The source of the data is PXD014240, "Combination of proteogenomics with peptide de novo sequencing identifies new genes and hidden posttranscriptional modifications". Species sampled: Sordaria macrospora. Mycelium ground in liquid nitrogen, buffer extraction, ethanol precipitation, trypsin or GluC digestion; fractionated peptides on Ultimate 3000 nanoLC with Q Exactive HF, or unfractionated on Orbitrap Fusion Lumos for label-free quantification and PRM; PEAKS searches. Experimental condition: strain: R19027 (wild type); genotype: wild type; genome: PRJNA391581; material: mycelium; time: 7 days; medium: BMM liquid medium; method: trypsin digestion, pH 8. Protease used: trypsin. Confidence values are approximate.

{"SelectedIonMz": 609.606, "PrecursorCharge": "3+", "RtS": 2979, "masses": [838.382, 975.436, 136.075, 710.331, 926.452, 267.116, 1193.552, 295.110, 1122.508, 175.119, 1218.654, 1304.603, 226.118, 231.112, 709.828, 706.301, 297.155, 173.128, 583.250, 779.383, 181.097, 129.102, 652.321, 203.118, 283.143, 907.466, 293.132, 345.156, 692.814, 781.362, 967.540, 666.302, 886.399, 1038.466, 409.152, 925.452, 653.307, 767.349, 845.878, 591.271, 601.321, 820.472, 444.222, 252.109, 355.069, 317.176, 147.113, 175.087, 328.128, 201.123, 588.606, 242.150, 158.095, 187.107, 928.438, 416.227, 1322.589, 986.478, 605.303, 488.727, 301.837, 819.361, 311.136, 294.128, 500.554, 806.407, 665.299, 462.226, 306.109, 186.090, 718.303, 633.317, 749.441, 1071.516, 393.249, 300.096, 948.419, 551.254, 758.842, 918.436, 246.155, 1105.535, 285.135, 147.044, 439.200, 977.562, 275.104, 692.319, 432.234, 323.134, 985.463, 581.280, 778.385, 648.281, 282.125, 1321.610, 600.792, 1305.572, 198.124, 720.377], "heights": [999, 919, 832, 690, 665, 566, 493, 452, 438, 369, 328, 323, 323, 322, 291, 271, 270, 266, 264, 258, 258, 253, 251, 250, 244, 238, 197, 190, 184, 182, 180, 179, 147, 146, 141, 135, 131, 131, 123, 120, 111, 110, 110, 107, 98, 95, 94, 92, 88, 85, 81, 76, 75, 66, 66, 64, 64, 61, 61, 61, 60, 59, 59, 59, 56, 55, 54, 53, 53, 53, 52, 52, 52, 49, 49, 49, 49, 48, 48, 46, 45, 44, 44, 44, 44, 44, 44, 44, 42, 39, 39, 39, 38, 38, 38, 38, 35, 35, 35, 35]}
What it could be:
1) M[+15.9949]FNPQAFHGEGYWAR 0.99
Molecular formula: C84H111N23O22S
Matched intensity: 42%
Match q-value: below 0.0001
Protein's organism: Sordaria macrospora
Precursor neutral mass: 1825.796 Da
Order taken from the database: M1-F2, G11-Y12
Fragment annotation: y1 175.119, y2 246.155, y3 432.234, y5 652.321, y6 781.362, y7 838.382, y8 975.436, y9 1122.508, y10 1193.552, y11 1321.610, y12^2+ 709.828, b2 295.110, b3 409.152, b2-64 231.112, b3-64 345.156, a2 267.116, int. PQA 297.155, int. PQAF 444.222, int. PQAFH 581.280, imm(Y) 136.075
Probably mixed in: YQFLNNFDR, charge 2, m/z 608.79; its peaks: y4 551.254, y5 665.299, y6 778.385, y7 925.452